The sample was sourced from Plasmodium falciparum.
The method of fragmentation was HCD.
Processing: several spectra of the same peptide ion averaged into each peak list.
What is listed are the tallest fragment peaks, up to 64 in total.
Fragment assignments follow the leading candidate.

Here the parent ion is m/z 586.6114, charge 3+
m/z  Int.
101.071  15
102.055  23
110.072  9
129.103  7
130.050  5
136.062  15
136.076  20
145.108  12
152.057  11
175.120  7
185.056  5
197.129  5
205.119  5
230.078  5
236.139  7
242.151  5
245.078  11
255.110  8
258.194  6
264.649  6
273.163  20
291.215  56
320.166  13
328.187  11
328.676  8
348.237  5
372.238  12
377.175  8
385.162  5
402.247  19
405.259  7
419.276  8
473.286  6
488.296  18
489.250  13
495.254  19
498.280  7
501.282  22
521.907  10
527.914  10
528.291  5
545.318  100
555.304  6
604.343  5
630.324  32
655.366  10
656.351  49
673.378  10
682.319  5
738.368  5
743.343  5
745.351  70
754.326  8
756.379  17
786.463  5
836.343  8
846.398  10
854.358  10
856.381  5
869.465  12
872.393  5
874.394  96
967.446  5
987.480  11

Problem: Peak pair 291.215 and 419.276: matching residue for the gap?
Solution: The separation is 128.061, consistent with glutamine (Q) at residue mass 128.059.

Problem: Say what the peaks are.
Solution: 291.215 y1+ +K[iTRAQ4plex], 419.276 y2+ +Q, 258.194 b1+ +[iTRAQ4plex]-L, 372.238 b2+ +N, 501.282 b3+ +E, 630.324 b4+ +E, 745.351 b5+ +D, 874.394 b6+ +E, 987.480 b7+ +L, 402.247 y2-NH3+, 488.296 y3-H3PO4+, 545.318 y4-H3PO4+, 273.163 y4-H3PO4++, 673.378 y5-H3PO4+, 754.326 y5-NH3+, 377.175 y5-H2O++, 786.463 y6-H3PO4+, 856.381 b6-H2O+, 473.286 a3+, 846.398 a6+, 242.151 int. LQ, 245.078 int. ED, 101.071 imm. Q, 102.055 imm. E, 145.108 intact tag

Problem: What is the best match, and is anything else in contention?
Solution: [iTRAQ4plex]-LNEEDELQGS[Phospho]QK[iTRAQ4plex] (0.99)

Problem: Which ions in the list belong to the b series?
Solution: b1, b2, b3, b4, b5, b6 and b7.

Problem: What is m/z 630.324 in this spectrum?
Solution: You are looking at b4+ at m/z 630.324, which corresponds to the first 4 residues (LNEE), charge 1+.